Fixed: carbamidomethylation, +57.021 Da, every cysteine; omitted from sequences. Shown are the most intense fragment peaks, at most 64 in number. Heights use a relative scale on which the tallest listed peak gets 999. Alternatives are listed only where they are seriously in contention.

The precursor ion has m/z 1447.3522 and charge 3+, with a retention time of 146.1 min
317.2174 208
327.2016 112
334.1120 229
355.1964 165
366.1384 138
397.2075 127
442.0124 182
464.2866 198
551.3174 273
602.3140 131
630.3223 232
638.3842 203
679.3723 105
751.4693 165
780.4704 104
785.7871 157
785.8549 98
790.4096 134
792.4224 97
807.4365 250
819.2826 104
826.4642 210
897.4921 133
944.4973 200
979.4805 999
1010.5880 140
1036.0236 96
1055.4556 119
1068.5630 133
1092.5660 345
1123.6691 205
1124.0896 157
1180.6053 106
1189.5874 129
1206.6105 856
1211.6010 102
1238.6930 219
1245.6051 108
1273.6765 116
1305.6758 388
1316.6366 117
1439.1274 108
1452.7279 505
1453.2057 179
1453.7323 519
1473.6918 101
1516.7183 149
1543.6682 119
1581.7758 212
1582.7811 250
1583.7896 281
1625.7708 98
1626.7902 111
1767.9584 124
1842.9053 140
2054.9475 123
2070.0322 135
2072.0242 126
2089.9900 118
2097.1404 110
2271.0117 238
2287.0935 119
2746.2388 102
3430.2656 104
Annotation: 317.22 (y3+); 327.20 (internal VNL); 355.20 (b4-H2O+); 397.21 (internal PEVA); 464.29 (y4+); 551.32 (y5+); 679.37 (y6+); 790.41 (y7-NH3+); 807.44 (y7+); 826.46 (b8+); 897.49 (b9+); 979.48 (y9+); 1010.59 (b10+); 1092.57 (y10+); 1123.67 (b11+); 1189.59 (y11-NH3+); 1206.61 (y11+); 1238.69 (b12+); 1305.68 (y12+); 1452.73 (y13+); 1453.73 (y13+ isotope); 1581.78 (y14+); 1582.78 (y14+ isotope); 1583.79 (y14+ 2nd isotope); 1842.91 (b17+); 2054.95 (y18+); 2070.03 (b19+); 2271.01 (y20+)
Rank 1: TASIKPEVALLDTQDMENISEDDGWEFVNLGDQQSFGIK
Confidence: 0.99
PTMs: none; Elemental formula: C189H291N47O68S; Precursor error: -3.0 ppm; Backbone bonds with an ion: 19 of 38; Protein: Karyopherin (importin) beta 3 (IPO5, A0A671UIE3); Protein positions: 634-672; Neutral mass: 4339.035 Da

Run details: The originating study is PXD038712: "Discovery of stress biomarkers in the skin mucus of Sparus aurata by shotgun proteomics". Taxonomy: Sparus aurata. Conditions of this sample: material: skin mucus; treatment: hypoxia. The sample was digested using trypsin. Acquisition instrument: Q Exactive.